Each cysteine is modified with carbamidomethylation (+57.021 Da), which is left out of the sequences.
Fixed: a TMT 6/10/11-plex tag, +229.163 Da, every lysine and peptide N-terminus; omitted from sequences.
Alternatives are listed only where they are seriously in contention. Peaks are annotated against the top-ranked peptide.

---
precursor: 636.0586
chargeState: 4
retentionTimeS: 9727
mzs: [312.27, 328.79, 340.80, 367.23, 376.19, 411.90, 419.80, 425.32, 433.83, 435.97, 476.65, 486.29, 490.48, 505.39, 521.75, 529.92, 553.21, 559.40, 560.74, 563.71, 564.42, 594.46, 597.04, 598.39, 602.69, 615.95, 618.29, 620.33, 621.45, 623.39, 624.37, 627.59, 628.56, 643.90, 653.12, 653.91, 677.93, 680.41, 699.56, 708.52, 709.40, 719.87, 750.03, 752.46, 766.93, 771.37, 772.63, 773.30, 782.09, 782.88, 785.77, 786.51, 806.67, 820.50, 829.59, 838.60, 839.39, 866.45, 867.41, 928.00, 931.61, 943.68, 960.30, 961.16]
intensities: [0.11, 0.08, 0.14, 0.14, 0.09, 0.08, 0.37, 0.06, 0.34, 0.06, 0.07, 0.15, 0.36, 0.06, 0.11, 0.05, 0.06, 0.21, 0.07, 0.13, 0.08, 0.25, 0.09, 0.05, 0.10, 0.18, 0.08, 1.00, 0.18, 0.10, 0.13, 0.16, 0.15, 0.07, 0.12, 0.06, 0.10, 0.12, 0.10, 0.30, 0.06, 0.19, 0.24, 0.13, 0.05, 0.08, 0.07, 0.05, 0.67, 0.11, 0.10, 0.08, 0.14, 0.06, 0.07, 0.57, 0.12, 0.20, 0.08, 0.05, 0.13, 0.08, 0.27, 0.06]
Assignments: y5^2+ 328.79 | y6 +D 771.37 | y10^2+ 594.46 | y11^2+ +V 643.90 | y12^2+ +E 708.52 | y13^2+ +M[Oxidation] 782.09 | y13^3+ 521.75 | y14^2+ +L 838.60 | y15^2+ +W 931.61 | y16^2+ +G 960.30 | b1 +H 367.23 | b3 +QQ 623.39 | b3^2+ 312.27 | b4 +G 680.41 | b4^2+ 340.80 | b5 +W 866.45 | b5^2+ 433.83 | b6^2+ +L 490.48 | b7^2+ +M[Oxidation] 563.71 | b9^2+ +EV 677.93 | b11^2+ +TD 785.77 | b14^2+ +SLD 943.68 | b5 iso1 867.41
Sequences that fit:
1. HQQGWLM[Oxidation]EVTDSLDHCIAR (very strong, 99%)
Mods: oxidation on M7; Elemental formula: C105[13C]4H170N31[15N]O34S2; Theoretical neutral mass: 2540.2103 Da; Matched intensity: 46%; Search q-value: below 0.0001; From protein: Urocanate hydratase (Uroc1, D3ZIC2); Location: 281-299; Precursor neutral mass: 2540.205 Da

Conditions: Species: Rattus norvegicus. The sample: strain: Han Wistar (RjHan:WI); time: 12 weeks on diet; diet: CDAA and CSAA animals mixed in one TMT plex. Cleavage enzyme: trypsin. How were the spectra acquired? On Orbitrap Fusion Lumos, using CID. Low-resolution MS/MS; allow 0.5 m/z on fragment masses.